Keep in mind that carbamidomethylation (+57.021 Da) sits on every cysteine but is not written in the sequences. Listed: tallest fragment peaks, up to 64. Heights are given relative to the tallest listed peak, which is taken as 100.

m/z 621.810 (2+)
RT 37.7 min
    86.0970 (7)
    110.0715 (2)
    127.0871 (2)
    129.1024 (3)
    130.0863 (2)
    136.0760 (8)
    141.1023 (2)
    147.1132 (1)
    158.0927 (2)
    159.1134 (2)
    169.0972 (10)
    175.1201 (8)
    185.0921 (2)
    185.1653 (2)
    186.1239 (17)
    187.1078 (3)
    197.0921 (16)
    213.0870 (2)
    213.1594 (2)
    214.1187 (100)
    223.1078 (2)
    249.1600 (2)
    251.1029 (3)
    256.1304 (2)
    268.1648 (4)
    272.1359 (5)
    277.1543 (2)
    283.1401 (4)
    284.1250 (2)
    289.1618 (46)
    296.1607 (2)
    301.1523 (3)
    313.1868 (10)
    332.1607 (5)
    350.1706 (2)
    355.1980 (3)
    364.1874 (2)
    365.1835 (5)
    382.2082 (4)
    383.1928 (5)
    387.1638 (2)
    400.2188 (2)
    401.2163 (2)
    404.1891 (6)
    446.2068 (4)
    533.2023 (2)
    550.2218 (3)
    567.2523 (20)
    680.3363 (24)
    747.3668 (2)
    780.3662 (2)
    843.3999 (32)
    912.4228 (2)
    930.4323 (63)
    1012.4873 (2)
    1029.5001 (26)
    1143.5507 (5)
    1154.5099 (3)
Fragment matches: 175.1201 y1; 289.1618 y2; 404.1891 y3; 567.2523 y4; 680.3363 y5; 843.3999 y6; 930.4323 y7; 1029.5001 y8; 1143.5507 y9; 214.1187 b2; 313.1868 b3; 400.2188 b4; 158.0927 y1-NH3; 272.1359 y2-NH3; 387.1638 y3-NH3; 550.2218 y4-NH3; 332.1607 y5-NH3++; 912.4228 y7-H2O; 197.0921 b2-NH3; 296.1607 b3-NH3; 382.2082 b4-H2O; 383.1928 b4-NH3; 186.1239 a2; 159.1134 VS-CO internal; 169.0972 VS-H2O internal; 187.1078 VS internal; 223.1078 SY-CO internal; 249.1600 YI-CO internal; 251.1029 SY internal; 277.1543 YI internal; 283.1401 NVS-H2O internal; 301.1523 NVS internal; 350.1706 VSY internal; 364.1874 SYI internal; 86.0970 imm. L/I; 136.0760 imm. Y
Sequences that fit: {"VNVSYIYDNR": "firm, 99%"}
Modifications: none
Calculated mass: 1241.6041 Da
Matched intensity: 90%
Bond coverage: 9 of 9
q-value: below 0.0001
From protein: Dioxygenase component, beta subunit (FRAAL3401, Q0RKB3)
Measured neutral mass: 1241.605 Da
Order taken from the database: none

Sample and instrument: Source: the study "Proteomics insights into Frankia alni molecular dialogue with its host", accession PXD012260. Sample species: Frankia alni ACN14a. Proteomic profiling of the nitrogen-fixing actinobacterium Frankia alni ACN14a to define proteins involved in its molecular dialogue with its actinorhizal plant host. Recorded for this sample: strain: ACN14a. Proteins were subjected to digestion with trypsin. Data acquired on Q Exactive.